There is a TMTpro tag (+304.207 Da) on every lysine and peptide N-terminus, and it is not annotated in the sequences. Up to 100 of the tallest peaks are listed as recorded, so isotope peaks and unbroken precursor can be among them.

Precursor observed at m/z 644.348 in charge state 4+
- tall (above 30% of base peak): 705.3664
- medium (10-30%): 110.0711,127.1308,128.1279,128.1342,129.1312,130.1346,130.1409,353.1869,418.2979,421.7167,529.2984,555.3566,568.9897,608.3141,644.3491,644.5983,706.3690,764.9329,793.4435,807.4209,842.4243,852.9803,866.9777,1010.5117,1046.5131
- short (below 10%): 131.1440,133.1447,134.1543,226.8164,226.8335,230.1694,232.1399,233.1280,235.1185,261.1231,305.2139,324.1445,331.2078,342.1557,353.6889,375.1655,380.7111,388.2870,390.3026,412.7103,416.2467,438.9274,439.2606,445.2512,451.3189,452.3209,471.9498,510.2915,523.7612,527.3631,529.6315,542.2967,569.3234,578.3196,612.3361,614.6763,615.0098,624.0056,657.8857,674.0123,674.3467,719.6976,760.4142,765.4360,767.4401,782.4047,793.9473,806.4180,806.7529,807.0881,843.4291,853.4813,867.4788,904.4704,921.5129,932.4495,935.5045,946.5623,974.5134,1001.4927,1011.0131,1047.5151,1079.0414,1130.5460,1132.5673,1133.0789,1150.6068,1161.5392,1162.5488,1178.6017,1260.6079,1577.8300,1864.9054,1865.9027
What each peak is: [(232.1399, "y2 +GR"), (331.2078, "y3 +V"), (445.2512, "y4 +N"), (608.3141, "y5 +Y"), (705.3664, "y6 +P"), (353.1869, "y6^2"), (842.4243, "y7 +H"), (421.7167, "y7^2"), (1046.5131, "y9 +GF"), (523.7612, "y9^2"), (1161.5392, "y10 +D"), (1260.6079, "y11 +V"), (904.4704, "y13^2 +KD"), (1010.5117, "y15^2 +PD"), (674.0123, "y15^3"), (1079.0414, "y16^2 +H"), (719.6976, "y16^3"), (418.2979, "b1 +I"), (555.3566, "b2 +H"), (767.4401, "b4 +PD"), (657.8857, "b6^2 +KD"), (438.9274, "b6^3"), (471.9498, "b7^3 +V"), (764.9329, "b8^2 +D"), (510.2915, "b8^3"), (793.4435, "b9^2 +G"), (529.2984, "b9^3"), (866.9777, "b10^2 +F"), (578.3196, "b10^3"), (935.5045, "b11^2 +H"), (624.0056, "b11^3"), (390.3026, "a1"), (527.3631, "a2"), (644.3491, "p^4"), (233.1280, "PY-28 internal"), (235.1185, "HP internal"), (261.1231, "PY internal"), (342.1557, "GFH internal"), (375.1655, "PYN internal"), (760.4142, "PDKD internal"), (974.5134, "PDKDVD internal"), (110.0711, "H immonium"), (305.2139, "intact tag"), (127.1308, "reporter"), (128.1279, "reporter"), (128.1342, "reporter"), (129.1312, "reporter"), (130.1346, "reporter"), (130.1409, "reporter"), (131.1440, "reporter"), (133.1447, "reporter"), (134.1543, "reporter"), (353.6889, "y6^2+i"), (439.2606, "b6^3+i"), (529.6315, "b9^3+i"), (644.5983, "p^4+i"), (674.3467, "y15^3+i"), (706.3690, "y6+i"), (765.4360, "b8^2+i"), (793.9473, "b9^2+i"), (843.4291, "y7+i"), (867.4788, "b10^2+i"), (1011.0131, "y15^2+i"), (1047.5151, "y9+i"), (1162.5488, "y10+i")]
Likeliest peptide: IHPDKDVDGFHPYNVGR
How sure: very strong, 99%
Measured neutral mass: 2573.363 Da | Residues whose order the peaks leave open: P3-D4, K5-D6, G16-R17

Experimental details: Enzyme used for proteolysis: trypsin. MS instrument: Orbitrap Fusion Lumos.